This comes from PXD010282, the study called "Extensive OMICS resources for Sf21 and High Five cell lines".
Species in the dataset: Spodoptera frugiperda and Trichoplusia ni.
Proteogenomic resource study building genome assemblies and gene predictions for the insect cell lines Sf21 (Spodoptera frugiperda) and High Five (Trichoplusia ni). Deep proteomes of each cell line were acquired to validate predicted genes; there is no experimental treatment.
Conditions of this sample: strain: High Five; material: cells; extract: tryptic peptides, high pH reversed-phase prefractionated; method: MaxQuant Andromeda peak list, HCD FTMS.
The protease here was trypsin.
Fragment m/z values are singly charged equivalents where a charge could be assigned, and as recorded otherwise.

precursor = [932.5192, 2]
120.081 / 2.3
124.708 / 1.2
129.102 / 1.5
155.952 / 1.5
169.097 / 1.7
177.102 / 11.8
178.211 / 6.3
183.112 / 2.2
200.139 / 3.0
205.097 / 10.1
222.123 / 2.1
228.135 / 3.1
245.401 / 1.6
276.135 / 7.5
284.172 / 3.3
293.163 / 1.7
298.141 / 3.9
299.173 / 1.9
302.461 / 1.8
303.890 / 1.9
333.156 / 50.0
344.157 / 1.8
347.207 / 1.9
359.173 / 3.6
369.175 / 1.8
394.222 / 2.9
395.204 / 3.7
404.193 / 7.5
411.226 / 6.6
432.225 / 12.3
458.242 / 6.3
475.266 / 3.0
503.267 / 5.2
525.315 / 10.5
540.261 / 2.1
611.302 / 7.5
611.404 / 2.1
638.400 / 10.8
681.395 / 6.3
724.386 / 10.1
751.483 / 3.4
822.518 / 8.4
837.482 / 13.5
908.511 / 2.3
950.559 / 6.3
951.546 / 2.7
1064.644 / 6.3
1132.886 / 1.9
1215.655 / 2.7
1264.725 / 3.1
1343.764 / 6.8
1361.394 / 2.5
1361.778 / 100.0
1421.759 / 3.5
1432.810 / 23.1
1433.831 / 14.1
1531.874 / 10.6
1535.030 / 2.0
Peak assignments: [(284.172, "y2 +HK"), (525.315, "y4 +LQ"), (638.400, "y5 +L"), (751.483, "y6 +L"), (822.518, "y7 +A"), (1064.644, "y9 +LE"), (1264.725, "y11 +AE"), (1361.778, "y12 +P"), (681.395, "y12++"), (1432.810, "y13 +A"), (1531.874, "y14 +V"), (205.097, "b2 +GF"), (333.156, "b3 +Q"), (432.225, "b4 +V"), (503.267, "b5 +A"), (129.102, "y1-H2O"), (394.222, "y3-H2O"), (395.204, "y3-NH3"), (1343.764, "y12-H2O"), (177.102, "a2"), (475.266, "a5"), (169.097, "internal-AP"), (200.139, "internal-QV-CO"), (228.135, "internal-QV"), (276.135, "internal-FQ"), (298.141, "internal-PAE"), (299.173, "internal-QVA"), (369.175, "internal-APAE"), (411.226, "internal-PAEL"), (611.302, "internal-PAELEA"), (120.081, "immonium F")]
Rank 1: GFQVAPAELEALLLQHK
Estimated confidence: confident
Mods: none | Matched intensity: 76% | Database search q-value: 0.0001 | Measured neutral mass: 1863.024 Da